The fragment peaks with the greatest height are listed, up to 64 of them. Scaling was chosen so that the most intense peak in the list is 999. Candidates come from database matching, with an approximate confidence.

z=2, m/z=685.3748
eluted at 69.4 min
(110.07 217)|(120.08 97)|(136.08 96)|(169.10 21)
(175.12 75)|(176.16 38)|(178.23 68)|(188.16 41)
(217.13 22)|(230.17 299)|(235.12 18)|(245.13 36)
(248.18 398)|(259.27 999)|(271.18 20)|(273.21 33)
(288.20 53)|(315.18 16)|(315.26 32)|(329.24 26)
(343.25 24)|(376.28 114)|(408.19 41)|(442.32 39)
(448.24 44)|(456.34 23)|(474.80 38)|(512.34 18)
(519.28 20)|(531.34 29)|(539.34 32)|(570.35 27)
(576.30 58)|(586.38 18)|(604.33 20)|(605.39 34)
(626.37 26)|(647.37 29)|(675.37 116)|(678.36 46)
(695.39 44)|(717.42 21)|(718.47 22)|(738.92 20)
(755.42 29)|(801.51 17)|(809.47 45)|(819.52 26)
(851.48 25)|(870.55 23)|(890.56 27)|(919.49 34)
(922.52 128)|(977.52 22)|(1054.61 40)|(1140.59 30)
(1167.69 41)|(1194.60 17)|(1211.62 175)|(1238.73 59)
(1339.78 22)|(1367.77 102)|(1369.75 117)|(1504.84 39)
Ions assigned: 120.08 -> F immonium, 136.08 -> Y immonium, 175.12 -> y1, 230.17 -> cleaved tag, 271.18 -> y2-NH3, 288.20 -> y2, 448.24 -> b1, 519.28 -> b2, 576.30 -> b3, 647.37 -> a4, 675.37 -> b4, 678.36 -> y5-NH3, 695.39 -> y5, 851.48 -> y7, 919.49 -> b6, 922.52 -> y8, 1369.75 -> precursor
Candidate: (tmt)-W(diox)AGVPFYIR
Probability: 90%
Close rivals: none found
Calculated monoisotopic mass: 1368.7393 Da; Mass error: -3.1 ppm; Backbone bonds with an ion: 7 of 8; From protein: Glucose-6-phosphate 1-dehydrogenase (zwf, P54547); Location: 330-338; Taxon: Bacillus subtilis; Measured neutral mass: 1368.735 Da; Residues whose order the peaks leave open: P5-F6

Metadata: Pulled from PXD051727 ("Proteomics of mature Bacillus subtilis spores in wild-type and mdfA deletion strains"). The biological material was derived from Bacillus subtilis PY79. Experimental condition: strain: PY79; material: mature spores; extract: high pH reversed-phase peptide fraction; fraction: 7. The digest was prepared with trypsin. For these measurements the instrument was Orbitrap Fusion.